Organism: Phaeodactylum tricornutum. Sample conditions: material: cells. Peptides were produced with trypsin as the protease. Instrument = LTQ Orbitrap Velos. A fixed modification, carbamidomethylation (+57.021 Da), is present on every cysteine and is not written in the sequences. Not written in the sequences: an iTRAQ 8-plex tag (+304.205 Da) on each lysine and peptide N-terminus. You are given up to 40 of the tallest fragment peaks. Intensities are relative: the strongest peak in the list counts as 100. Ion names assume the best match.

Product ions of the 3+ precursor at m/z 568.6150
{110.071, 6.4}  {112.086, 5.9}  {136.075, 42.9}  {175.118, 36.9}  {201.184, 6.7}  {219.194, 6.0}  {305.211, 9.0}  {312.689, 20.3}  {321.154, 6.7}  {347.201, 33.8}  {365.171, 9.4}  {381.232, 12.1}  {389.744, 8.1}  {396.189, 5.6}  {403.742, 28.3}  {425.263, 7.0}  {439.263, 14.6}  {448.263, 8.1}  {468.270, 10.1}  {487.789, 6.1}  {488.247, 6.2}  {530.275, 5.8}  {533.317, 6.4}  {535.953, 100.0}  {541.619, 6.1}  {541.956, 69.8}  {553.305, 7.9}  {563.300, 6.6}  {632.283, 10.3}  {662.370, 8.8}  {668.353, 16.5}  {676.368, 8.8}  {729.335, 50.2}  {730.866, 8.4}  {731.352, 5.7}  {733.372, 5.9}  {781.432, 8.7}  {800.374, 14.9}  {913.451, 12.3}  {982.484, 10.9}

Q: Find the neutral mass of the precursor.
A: The neutral mass is 1702.823 Da, from (m/z − 1.00728) × 3.

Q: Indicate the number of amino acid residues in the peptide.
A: The peptide has 10 residues.

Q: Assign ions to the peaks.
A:
112.09,immonium R-NH3
136.08,immonium Y
175.12,y1
305.21,tag ion
312.69,b2++
321.15,y2-NH3
347.20,b3-H3PO4++
365.17,y5++
396.19,b3++
403.74,b4-H3PO4++
439.26,b5-H3PO4++
468.27,b1
487.79,b6-H3PO4++
488.25,b5++
535.95,p-H3PO4+++
553.31,b7-H3PO4++
632.28,y4
729.34,y5
800.37,y6
913.45,y7
982.48,y8-H3PO4

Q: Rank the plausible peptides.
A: YRS(+79.97)LAPMYYR
Probability: 0.99

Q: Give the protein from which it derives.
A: Uncharacterized protein (Rab5a, B7FSB0), residues 77 to 86.

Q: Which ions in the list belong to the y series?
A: y1, y4, y5, y6 and y7.

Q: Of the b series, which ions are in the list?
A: b1, b2, b3 and b5.

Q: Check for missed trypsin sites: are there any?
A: It contains 1, located after R2.